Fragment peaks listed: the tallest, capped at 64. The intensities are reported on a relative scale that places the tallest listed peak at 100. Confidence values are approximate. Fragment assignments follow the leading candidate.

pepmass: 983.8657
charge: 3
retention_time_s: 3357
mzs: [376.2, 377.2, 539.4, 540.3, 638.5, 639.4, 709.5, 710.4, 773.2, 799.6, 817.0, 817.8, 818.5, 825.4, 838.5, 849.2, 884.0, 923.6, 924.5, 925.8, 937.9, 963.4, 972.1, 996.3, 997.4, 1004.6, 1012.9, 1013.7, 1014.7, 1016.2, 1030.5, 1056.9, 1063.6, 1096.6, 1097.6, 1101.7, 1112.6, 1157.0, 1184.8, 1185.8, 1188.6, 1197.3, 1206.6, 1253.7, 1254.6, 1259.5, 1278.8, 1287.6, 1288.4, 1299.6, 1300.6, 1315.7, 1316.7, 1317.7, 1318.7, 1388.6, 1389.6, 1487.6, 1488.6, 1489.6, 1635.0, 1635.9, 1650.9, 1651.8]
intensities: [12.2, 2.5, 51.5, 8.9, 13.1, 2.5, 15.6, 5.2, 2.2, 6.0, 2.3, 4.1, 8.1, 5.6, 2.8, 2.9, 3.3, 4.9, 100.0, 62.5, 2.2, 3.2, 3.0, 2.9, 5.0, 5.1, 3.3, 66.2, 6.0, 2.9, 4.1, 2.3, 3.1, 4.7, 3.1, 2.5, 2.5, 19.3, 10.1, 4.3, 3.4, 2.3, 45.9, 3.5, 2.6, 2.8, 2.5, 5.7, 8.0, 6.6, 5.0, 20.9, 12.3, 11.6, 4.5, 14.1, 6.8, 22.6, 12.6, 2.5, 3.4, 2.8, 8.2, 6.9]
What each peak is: y1 +K(tmt) 376.2; y2 +Y 539.4; y3 +V 638.5; y4 +A 709.5; y5 +E 838.5; y9 1253.7; y13 1635.0; y16^2+ +PYM 1013.7; b6 825.4; b7 +V 924.5; b9 +PY 1184.8; b10 +M 1315.7; b13^2+ +PNA 799.6; b14^2+ +V 849.2; b20^2+ 1157.0; b21^2+ +V 1206.6; b22^2+ +Y 1287.6; b21-18^2+ 1197.3; b22-18^2+ 1278.8; y1 isotope 377.2; y2 isotope 540.3; y3 isotope 639.4; y4 isotope 710.4; b9 isotope 1185.8; y9 isotope 1254.6; b10 isotope 1316.7; y13 isotope 1635.9
Suggested sequence: (tmt)-LPQGSLVPYMPNAVEQASEAVYK(tmt)
Probability: 0.99
Other candidates: none
Mods: a TMT 6/10/11-plex tag on the N-terminus and a TMT 6/10/11-plex tag on K23 | Chemical formula: C128[13C]8H215N29[15N]2O39S | Theoretical neutral mass: 2948.5723 Da | Intensity explained: 62% | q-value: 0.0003 | Protein: FAD synthase (FLAD1, Q8NFF5) | Species: Homo sapiens | Measured neutral mass: 2948.575 Da

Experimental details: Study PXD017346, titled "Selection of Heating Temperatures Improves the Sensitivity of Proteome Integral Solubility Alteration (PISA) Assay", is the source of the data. Species of origin: Homo sapiens. The sample: material: cell line lysate. The protease used was trypsin. Acquired on Orbitrap Fusion with CID. Fragment m/z values are accurate only to about 0.5.